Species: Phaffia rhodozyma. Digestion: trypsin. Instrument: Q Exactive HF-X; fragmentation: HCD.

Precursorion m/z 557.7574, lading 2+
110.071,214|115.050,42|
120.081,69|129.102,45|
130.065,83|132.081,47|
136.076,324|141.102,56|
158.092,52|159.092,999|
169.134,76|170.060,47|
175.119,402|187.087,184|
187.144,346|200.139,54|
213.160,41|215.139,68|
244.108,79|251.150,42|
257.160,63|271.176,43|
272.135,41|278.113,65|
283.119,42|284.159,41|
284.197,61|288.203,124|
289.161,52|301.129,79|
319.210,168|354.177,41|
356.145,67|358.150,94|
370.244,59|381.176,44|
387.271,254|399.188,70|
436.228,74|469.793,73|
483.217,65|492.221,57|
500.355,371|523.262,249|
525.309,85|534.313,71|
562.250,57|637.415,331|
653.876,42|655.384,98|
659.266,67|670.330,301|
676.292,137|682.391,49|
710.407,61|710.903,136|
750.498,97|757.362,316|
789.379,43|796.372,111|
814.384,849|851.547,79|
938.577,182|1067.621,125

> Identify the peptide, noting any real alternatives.
#1 GGWGSFSFNR (confidence 0.99)

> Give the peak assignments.
115.050 b2 | 120.081 imm(F) | 158.092 y1-17 | 159.092 imm(W) | 175.119 y1 | 244.108 internal GW | 272.135 y2-17 | 283.119 b3-18 | 289.161 y2 | 301.129 b3 | 358.150 b4 | 436.228 y3 | 492.221 y8-17^2 | 523.262 y4 | 670.330 y5 | 757.362 y6 | 796.372 y7-18 | 814.384 y7